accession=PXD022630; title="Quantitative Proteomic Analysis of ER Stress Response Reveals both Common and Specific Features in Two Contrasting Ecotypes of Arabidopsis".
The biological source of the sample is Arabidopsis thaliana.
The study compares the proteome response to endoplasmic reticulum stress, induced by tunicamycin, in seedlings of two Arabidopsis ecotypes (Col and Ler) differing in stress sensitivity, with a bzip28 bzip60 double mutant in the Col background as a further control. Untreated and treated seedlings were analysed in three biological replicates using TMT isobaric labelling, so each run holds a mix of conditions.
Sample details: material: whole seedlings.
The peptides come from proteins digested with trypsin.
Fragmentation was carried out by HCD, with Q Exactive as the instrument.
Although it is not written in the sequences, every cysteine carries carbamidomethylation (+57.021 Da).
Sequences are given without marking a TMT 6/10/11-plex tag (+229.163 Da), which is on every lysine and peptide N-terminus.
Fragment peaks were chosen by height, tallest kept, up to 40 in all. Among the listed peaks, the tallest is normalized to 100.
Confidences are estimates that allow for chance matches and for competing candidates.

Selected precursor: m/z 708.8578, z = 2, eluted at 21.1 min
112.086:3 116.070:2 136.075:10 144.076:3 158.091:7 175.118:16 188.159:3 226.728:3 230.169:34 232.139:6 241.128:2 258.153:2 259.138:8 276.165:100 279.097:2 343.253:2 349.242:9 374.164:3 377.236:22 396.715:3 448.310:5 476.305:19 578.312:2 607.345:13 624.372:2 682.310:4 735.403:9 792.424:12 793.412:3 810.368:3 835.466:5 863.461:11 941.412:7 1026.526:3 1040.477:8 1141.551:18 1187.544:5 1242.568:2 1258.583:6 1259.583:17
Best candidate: FVMQGAYDTR, 0.99
Precursor mass error: -4.2 ppm
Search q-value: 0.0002
Observed mass: 1415.701 Da
Ion assignments: 112.086 -> R-NH3 immonium, 136.075 -> Y immonium, 158.091 -> y1-NH3, 175.118 -> y1, 230.169 -> intact tag, 258.153 -> y2-H2O, 259.138 -> y2-NH3, 276.165 -> y2, 279.097 -> int(YD), 349.242 -> a1, 374.164 -> y3-NH3, 377.236 -> b1, 448.310 -> a2, 476.305 -> b2, 607.345 -> b3, 682.310 -> y6, 735.403 -> b4, 792.424 -> b5, 810.368 -> y7, 835.466 -> a6, 863.461 -> b6, 941.412 -> y8, 1026.526 -> b7, 1040.477 -> y9, 1141.551 -> b8